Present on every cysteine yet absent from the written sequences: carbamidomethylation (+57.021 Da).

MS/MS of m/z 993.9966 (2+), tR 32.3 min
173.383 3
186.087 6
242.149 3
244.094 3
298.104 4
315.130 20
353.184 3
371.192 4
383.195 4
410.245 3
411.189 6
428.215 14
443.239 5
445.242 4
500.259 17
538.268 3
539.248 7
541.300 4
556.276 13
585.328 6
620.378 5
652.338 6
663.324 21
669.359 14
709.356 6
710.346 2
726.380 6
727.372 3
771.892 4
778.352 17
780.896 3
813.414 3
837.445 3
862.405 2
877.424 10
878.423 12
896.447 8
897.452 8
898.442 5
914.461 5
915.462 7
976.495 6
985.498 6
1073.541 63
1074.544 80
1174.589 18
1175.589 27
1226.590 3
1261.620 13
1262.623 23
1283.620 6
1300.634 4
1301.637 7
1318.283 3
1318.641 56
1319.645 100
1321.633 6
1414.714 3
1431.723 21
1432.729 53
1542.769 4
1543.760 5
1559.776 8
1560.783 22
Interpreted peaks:
* 186.087 = b_2+
* 242.149 = int(LQ)
* 244.094 = int(NE)
* 298.104 = b_3-NH3+
* 315.130 = b_3+
* 353.184 = int(ELQ-H2O)
* 371.192 = int(ELQ)
* 411.189 = b_4-NH3+
* 428.215 = b_4+
* 443.239 = y_4+
* 500.259 = y_5+
* 538.268 = b_5-H2O+
* 539.248 = b_5-NH3+
* 556.276 = b_5+
* 652.338 = b_6-NH3+
* 663.324 = y_6+
* 669.359 = b_6+
* 709.356 = b_7-NH3+
* 726.380 = b_7+
* 771.892 = y_15-NH3++
* 778.352 = y_7+
* 813.414 = b_8+
* 877.424 = y_8+
* 896.447 = b_9-H2O+
* 897.452 = b_9-H2O+ iso1
* 914.461 = b_9+
* 976.495 = y_9+
* 985.498 = p-NH3++
* 1073.541 = y_10+
* 1074.544 = y_10+ iso1
* 1174.589 = y_11+
* 1261.620 = y_12+
* 1300.634 = y_13-H2O+
* 1301.637 = y_13-H2O+ iso1
* 1318.641 = y_13+
* 1414.714 = y_14-NH3+
* 1431.723 = y_14+
* 1542.769 = y_15-NH3+
* 1543.760 = y_15-NH3+ iso1
* 1559.776 = y_15+
Candidate peptides:
  ANELQLGSTPVVDYGPNGR - 99%
Modified residues: none
Molecular formula: C85H135N25O30
Calculated mass: 1985.9807 Da
Precursor error: -1.0 ppm
Organism: Ferrimicrobium acidiphilum
Measured neutral mass: 1985.979 Da

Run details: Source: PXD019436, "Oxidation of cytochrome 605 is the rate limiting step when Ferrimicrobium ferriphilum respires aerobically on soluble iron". The sample analysed here came from Ferrimicrobium acidiphilum DSM 19497. Sample details: strain: DSM 19497; material: cells. Protease used: trypsin. MS/MS on Orbitrap Fusion, fragmentation by HCD.